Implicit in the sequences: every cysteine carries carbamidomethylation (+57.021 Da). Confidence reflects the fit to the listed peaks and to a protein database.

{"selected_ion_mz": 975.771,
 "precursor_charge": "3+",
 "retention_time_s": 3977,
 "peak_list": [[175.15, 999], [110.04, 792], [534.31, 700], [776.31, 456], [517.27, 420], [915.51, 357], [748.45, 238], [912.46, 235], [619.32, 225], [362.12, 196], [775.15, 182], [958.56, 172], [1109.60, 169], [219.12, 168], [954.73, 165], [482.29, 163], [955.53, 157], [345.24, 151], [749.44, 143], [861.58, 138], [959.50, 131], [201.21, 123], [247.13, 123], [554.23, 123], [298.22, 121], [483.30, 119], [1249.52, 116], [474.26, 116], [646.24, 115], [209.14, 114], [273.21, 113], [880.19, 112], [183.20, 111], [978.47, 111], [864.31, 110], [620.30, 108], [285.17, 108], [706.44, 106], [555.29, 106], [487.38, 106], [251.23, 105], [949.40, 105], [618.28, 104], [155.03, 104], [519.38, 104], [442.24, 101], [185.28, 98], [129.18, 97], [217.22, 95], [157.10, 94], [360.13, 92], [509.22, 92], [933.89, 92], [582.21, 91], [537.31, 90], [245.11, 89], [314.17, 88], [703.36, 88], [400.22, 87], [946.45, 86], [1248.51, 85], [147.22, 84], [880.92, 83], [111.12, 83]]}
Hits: {"M[Oxidation]VDFHGWMM[Oxidation]PLHYGSQLDEHHAVR": "45%", "M[Oxidation]VDFHGWM[Oxidation]MPLHYGSQIDEHHAVR": "30%", "M[Oxidation]VDFHGWMM[Oxidation]PLHYGSQIDEHHAVR": "25%"}
Measured neutral mass: 2924.291 Da
Ions assigned, assuming the first:
| m/z | ion |
|---|---|
| 175.15 | y1 |
| 345.24 | y3 |
| 482.29 | y4 |
| 619.32 | y5 |
| 748.45 | y6 |
| 1248.51 | y11 |
| 706.44 | y12++ |
| 775.15 | y13++ |
| 517.27 | y13+++ |
| 880.19 | y15++ |
| 247.13 | b2 |
| 362.12 | b3 |
| 509.22 | b4 |
| 646.24 | b5 |
| 703.36 | b6 |
| 157.10 | y1-H2O |
| 219.12 | a2 |
| 618.28 | a5 |
| 110.04 | Imm-H |
| 620.30 | y5 isotope |
| 749.44 | y6 isotope |

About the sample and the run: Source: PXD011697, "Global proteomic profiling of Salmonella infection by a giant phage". Conditions of this sample: organism: Salmonella enterica serovar Typhimurium; material: cells; medium: M9CA medium with glucose. Peptides were generated by digestion with trypsin. Instrument | Orbitrap Fusion Lumos. Low-resolution MS/MS; allow 0.5 m/z on fragment masses.